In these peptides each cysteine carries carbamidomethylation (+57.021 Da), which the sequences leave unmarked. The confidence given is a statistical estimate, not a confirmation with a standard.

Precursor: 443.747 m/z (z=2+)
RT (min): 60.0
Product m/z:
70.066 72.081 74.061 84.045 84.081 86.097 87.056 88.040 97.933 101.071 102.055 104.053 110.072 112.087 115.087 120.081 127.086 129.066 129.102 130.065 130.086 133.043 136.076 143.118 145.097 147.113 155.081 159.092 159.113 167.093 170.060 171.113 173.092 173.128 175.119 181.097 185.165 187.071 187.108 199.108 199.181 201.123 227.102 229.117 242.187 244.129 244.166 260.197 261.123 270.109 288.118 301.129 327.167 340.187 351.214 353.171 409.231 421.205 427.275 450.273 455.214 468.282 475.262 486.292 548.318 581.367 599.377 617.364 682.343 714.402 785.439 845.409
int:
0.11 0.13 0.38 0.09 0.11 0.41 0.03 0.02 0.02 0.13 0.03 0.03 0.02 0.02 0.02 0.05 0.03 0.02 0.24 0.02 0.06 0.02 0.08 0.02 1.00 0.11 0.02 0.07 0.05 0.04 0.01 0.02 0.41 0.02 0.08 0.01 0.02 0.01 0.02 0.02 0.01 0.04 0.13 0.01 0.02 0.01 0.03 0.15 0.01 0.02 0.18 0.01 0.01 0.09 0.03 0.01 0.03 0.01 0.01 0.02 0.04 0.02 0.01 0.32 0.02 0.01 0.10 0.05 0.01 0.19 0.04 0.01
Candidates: {"TADLPELK": 0.99}
Calculated mass: 885.4807 Da; Intensity explained: 77%; Backbone bonds with an ion: 6 of 7; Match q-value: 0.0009; Measured neutral mass: 885.479 Da
Identified fragments:
147.113: y1 +K
260.197: y2 +L
486.292: y4 +PE
599.377: y5 +L
714.402: y6 +D
785.439: y7 +A
173.092: b2 +TA
288.118: b3 +D
129.102: y1-H2O
130.086: y1-NH3
242.187: y2-H2O
468.282: y4-H2O
581.367: y5-H2O
155.081: b2-H2O
270.109: b3-H2O
74.061: a1
145.097: a2
187.071: int AD
199.108: int PE-CO
201.123: int DL-CO
227.102: int PE
229.117: int DL
340.187: int LPE
455.214: int DLPE
70.066: immonium P
84.045: immonium E-H2O
84.081: immonium K-NH3
86.097: immonium L/I
88.040: immonium D
102.055: immonium E

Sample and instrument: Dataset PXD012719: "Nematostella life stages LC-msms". Taxon: Nematostella vectensis. Peptides were produced with trypsin as the protease. Instrument: Q Exactive, HCD.